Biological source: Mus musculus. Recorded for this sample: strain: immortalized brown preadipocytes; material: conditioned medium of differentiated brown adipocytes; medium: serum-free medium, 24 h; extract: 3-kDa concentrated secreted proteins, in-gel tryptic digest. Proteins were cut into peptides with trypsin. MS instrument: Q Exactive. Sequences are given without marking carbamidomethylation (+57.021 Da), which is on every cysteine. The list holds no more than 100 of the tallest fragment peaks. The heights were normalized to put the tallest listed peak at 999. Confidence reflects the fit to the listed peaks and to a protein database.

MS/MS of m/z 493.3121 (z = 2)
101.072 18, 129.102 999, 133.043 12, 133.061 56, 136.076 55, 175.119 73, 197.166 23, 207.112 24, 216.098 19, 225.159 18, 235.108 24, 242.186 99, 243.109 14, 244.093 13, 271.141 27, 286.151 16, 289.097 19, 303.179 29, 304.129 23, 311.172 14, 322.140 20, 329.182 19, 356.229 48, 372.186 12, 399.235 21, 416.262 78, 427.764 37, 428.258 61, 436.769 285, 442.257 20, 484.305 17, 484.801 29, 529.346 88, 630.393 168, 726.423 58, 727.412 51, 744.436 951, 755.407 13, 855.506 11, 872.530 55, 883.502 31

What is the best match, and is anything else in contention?
IKNTILQR (prob. 99%)

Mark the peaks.
101.072 [immonium Q] | 175.119 [y1] | 216.098 [int(NT)] | 225.159 [b2-NH3] | 242.186 [b2] | 286.151 [y2-NH3] | 303.179 [y2] | 311.172 [int(NTI-H2O)] | 329.182 [int(NTI)] | 356.229 [b3] | 399.235 [y3-NH3] | 416.262 [y3] | 427.764 [y7-H2O++] | 428.258 [y7-NH3++] | 436.769 [y7++] | 484.305 [p-H2O++] | 484.801 [p-NH3++] | 529.346 [y4] | 630.393 [y5] | 726.423 [y6-H2O] | 727.412 [y6-NH3] | 744.436 [y6] | 855.506 [y7-NH3] | 872.530 [y7]

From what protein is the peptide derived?
Trifunctional purine biosynthetic protein adenosine-3 (Gart, Q64737), residues 250 to 257.

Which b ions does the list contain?
b2 and b3.

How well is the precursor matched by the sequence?
We calculate m/z 493.3113, so the error is +1.7 ppm.

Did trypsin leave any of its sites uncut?
Missed after K2; count 1.